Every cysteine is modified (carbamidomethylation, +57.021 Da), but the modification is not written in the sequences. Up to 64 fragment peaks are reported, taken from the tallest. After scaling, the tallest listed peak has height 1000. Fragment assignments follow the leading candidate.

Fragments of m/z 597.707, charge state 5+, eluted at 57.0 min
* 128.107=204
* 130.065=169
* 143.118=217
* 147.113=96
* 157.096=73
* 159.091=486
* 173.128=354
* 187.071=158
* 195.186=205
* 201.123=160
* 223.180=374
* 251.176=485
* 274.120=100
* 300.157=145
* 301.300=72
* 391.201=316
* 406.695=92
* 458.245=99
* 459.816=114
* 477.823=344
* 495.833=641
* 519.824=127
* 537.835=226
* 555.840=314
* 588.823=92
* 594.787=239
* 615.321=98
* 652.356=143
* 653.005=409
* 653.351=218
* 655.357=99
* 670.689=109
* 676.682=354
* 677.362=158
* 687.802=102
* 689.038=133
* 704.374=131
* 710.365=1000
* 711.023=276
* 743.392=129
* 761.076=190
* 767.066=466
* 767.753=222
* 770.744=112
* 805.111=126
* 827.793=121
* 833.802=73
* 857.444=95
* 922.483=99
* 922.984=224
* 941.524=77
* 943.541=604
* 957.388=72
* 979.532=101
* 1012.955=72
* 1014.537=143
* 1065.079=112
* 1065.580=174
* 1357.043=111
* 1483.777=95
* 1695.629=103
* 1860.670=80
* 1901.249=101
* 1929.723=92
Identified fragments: y1 = 147.113 | y3 = 391.201 | y17³⁺ = 653.005 | y18³⁺ = 676.682 | y19³⁺ = 710.365 | y21³⁺ = 767.066 | b2 = 187.071 | b3 = 300.157 | imm. W = 159.091
Leading candidate: ADIWSLGITAIELARGEPPHSELHPM[Oxidation]K
Confidence: fairly confident
Modifications: oxidation on M26 | Bonds covered: 8 of 26 | From protein: Serine/threonine-protein kinase 24 (STK24, Q9Y6E0) | Location: 212-238 | Organism: Homo sapiens | Order not shown by the fragments: A1-D2, W4-L6, G7-I8, I11-H24, P25-M26

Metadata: The specimen is from Homo sapiens. Digested with trypsin. Acquired with HCD fragmentation.